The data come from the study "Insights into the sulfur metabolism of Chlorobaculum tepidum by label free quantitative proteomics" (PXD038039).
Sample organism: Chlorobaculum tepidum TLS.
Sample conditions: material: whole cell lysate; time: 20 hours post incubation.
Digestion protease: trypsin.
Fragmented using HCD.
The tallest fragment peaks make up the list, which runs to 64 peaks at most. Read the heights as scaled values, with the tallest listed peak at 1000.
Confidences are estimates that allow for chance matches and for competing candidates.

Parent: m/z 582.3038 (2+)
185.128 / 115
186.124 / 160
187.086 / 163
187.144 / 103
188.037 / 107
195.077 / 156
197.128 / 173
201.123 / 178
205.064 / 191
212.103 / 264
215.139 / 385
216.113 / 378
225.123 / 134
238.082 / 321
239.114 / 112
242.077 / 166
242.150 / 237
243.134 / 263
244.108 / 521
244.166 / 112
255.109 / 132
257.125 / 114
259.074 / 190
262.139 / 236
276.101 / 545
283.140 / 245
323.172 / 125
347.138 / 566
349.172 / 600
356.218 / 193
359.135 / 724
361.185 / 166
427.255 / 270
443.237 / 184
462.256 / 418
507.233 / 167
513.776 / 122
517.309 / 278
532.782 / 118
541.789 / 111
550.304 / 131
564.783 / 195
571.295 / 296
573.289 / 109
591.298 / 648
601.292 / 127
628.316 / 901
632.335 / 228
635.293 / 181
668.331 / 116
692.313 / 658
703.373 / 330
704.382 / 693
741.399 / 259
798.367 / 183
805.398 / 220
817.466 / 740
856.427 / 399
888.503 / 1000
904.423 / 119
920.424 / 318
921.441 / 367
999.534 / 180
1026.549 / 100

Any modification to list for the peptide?
Yes. Modification list: oxidation on M1.

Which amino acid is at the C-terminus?
It is lysine (K).

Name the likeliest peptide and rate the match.
M[+15.9949]QALIEISDK, almost certain, 99%

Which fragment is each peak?
212.103 (b2-CH4SO+); 259.074 (b2-NH3+); 262.139 (y2+); 276.101 (b2+); 283.140 (b3-CH4SO+); 347.138 (b3+); 349.172 (y3+); 356.218 (int(LIE)); 427.255 (int(ALIE)); 462.256 (y4+); 550.304 (precursor-CH4SO++); 591.298 (y5+); 704.382 (y6+); 817.466 (y7+); 888.503 (y8+); 999.534 (y9-NH3+)
Looks chimeric with: GWDLGGAGAGM[+15.9949]R (2+, m/z 582.27): 244.108 (b2+); 359.135 (b3+); 507.233 (y5+); 635.293 (y7+); 692.313 (y8+); 805.398 (y9+); 920.424 (y10+)